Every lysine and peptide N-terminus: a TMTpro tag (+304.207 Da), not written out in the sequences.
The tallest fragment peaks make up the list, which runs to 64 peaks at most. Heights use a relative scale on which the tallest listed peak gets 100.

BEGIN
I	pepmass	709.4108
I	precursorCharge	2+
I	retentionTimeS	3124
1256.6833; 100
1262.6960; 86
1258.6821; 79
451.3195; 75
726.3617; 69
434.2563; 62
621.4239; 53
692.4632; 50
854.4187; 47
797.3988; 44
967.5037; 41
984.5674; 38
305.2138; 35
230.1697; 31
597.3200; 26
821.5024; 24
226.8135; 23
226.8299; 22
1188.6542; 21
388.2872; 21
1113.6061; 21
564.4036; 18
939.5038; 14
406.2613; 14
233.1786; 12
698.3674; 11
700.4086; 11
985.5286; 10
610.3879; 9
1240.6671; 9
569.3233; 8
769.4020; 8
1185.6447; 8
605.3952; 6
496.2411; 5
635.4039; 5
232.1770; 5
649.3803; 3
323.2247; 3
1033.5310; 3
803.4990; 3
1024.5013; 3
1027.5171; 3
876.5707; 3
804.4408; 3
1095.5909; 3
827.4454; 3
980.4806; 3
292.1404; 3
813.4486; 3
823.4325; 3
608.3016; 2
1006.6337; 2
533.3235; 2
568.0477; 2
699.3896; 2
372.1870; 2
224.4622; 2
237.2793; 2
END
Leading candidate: EYEAGLK [99%]
Precursor mass error: -2.8 ppm; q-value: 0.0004; Source protein: histidine kinase (pilS, Q6MMW1); Location: 408-414; Species: Bdellovibrio bacteriovorus
What each peak is: {"y1": 451.3195, "b3": 726.3617, "b1": 434.2563, "y3": 621.4239, "y4": 692.4632, "b5": 854.4187, "b4": 797.3988, "b6": 967.5037, "y6": 984.5674, "cleaved tag": 305.2138, "b2": 597.3200, "y5": 821.5024, "y2": 564.4036, "a6": 939.5038, "a1": 406.2613, "a3": 698.3674, "precursor-H2O 2+": 700.4086, "a2": 569.3233, "a4": 769.4020, "y5-H2O": 803.4990}

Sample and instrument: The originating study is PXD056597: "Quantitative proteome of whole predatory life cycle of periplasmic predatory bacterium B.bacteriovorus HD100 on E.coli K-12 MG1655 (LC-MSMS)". Organism(s): Bdellovibrio bacteriovorus HD100. Recorded for this sample: strain: HD100 and K-12 MG1655; material: cell pellet; genotype: wild type; medium: Ca/HEPES buffer. The protease used was trypsin. Instrument | Orbitrap Fusion Lumos.